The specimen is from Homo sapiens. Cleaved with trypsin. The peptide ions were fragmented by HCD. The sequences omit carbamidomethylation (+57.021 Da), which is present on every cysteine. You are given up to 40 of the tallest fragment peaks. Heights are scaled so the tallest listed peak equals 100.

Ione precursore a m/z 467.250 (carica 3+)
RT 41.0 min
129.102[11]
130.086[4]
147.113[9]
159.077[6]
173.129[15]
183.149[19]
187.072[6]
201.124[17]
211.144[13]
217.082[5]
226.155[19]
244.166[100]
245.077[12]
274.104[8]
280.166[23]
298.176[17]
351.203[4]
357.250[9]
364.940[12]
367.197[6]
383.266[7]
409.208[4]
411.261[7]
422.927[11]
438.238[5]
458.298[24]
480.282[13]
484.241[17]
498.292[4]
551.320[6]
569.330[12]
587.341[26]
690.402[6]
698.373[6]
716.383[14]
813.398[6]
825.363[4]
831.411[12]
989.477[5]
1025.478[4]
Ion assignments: 244.166: y2+, 587.341: y5+, 458.298: y4+, 280.166: b3-H2O+, 183.149: int(PL-CO), 226.155: y2-H2O+, 484.241: int(PLSAD), 298.176: b3+, 201.124: b2+, 173.129: a2+, 716.383: y6+, 480.282: b5-H2O+, 211.144: int(PL), 831.411: y7+, 569.330: b6+, 245.077: int(DE), 129.102: y1-H2O+, 357.250: y3+, 147.113: y1+, 274.104: int(SAD), 383.266: a4+, 411.261: b4+, 698.373: y6-H2O+, 187.072: int(AD), 813.398: b8+, 159.077: int(SA), 551.320: b6-H2O+, 217.082: int(DE-CO), 989.477: y9+, 130.086: y1-NH3+, 498.292: b5+, 1025.478: b10-H2O+
Proposed peptide: ISPLSADEETIPK
Chance of being right: 99%
Modifications: none
Elemental formula: C61H102N14O23
Share of listed intensity explained: 90%
Cleavages seen: 11 of 12
Residues whose order the peaks leave open: I1-S2